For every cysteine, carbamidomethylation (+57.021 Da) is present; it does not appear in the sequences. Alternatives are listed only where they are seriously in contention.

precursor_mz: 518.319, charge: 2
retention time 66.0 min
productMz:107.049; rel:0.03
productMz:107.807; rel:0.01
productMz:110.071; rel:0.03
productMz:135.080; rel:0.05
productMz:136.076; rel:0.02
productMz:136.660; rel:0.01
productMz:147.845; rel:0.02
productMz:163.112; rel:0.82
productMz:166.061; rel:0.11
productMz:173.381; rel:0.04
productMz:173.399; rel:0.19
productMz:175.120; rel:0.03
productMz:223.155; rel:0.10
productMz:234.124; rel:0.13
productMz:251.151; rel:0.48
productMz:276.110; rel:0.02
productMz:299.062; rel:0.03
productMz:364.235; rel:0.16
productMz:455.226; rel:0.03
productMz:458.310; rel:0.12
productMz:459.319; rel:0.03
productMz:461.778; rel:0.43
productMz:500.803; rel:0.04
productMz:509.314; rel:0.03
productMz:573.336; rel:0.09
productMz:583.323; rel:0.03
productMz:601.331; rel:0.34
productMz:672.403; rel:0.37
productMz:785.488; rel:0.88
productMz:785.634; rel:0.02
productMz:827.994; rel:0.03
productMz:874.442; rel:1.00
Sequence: LHIVDGLLR
Estimated confidence: almost certain, 99%
Calculated monoisotopic mass: 1034.6237 Da
Protein's organism: Ferrimicrobium acidiphilum
Order not fixed by the main ion series: G6-L8
Ions assigned: 175.120 y1 +R | 458.310 y4 +GLL | 573.336 y5 +D | 672.403 y6 +V | 785.488 y7 +I | 461.778 y8 2+ +H | 251.151 b2 +LH | 364.235 b3 +I | 223.155 a2 | 509.314 p-H2O 2+ | 110.071 imm(H)

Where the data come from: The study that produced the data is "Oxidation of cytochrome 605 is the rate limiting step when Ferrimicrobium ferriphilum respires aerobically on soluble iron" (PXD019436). Taxon: Ferrimicrobium acidiphilum DSM 19497. Experimental condition: run type: fraction series; strain: DSM 19497; material: cells; fraction: basic reverse phase fraction 01. The digesting enzyme was trypsin. Fragmentation: HCD; instrument: Orbitrap Fusion.